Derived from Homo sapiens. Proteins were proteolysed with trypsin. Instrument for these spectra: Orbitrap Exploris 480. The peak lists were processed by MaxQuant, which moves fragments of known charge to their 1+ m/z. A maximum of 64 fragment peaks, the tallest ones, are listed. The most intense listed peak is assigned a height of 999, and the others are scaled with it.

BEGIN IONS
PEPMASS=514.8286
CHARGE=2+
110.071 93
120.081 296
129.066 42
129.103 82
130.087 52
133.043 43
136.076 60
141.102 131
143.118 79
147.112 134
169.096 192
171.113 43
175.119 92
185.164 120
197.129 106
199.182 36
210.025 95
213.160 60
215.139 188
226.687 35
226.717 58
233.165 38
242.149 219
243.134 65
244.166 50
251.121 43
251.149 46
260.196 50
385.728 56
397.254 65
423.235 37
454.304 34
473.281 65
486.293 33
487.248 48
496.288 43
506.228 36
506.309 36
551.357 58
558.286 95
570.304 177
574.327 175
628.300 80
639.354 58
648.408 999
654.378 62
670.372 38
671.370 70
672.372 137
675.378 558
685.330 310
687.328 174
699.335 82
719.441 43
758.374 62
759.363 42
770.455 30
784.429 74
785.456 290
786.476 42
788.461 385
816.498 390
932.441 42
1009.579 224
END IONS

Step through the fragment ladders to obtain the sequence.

Precursor record: m/z 514.8286 | charge 2+ | neutral mass 1027.643 Da.

In the y series, reading runs from the C-terminus and begins at water plus a proton (19.018):
y1 147.112: +128.094 = K
y2 260.196: +113.084 = L/I
y4 454.304: +194.108 = tentatively P + P
y5 551.357: +97.053 = P
y6 648.408: +97.051 = P
y7 719.441: +71.033 = A
y8 816.498: +97.057 = P
Going from the last y ion to the whole peptide (MH+): 212.15 = a gap consistent with L/I + V

Combined: (212.15 Da)PAPP(194.108 Da)LK. These steps give only the mass of each gap. I and L are not distinguished.

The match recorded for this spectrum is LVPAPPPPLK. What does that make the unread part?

212.15 = LV (calculated 212.152)
194.108 = PP (calculated 194.106)
Peptide mass: 1027.643 Da (calculated).

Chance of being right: 99%
Peaks accounted for:
m/z 648.408: y6
m/z 816.498: y8
m/z 147.112: y1
m/z 185.164: a2
m/z 129.103: y1-H2O
m/z 213.160: b2
m/z 551.357: y5
m/z 130.087: y1-NH3
m/z 260.196: y2
m/z 719.441: y7
m/z 506.309: prec-NH3 2+
m/z 454.304: y4